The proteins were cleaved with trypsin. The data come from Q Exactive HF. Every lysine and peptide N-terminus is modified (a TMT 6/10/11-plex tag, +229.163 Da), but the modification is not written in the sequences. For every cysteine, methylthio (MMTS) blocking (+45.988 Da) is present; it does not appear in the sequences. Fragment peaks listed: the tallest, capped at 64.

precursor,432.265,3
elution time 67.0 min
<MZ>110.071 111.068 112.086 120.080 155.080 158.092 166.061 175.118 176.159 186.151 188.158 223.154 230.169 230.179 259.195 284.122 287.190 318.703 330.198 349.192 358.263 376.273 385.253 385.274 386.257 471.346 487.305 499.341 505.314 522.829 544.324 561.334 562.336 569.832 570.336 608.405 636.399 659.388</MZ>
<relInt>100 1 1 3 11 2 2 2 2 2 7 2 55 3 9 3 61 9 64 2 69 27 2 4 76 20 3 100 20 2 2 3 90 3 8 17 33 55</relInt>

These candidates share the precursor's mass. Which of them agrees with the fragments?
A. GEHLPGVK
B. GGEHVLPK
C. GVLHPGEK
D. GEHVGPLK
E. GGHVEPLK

C, which is GVLHPGEK.

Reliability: 99%
Interpreted peaks:
imm. H 110.071
int(PG) 155.080
cleaved tag 230.169
a(1) 259.195
int(PGE) 284.122
b(1) 287.190
b(4) 2+ 318.703
y(4) 2+ 330.198
a(2) 358.263
y(1) 376.273
b(2) 386.257
a(3) 471.346
y(2)-H2O 487.305
b(3) 499.341
y(2) 505.314
y(3)-H2O 544.324
y(3) 562.336
a(4) 608.405
b(4) 636.399
y(4) 659.388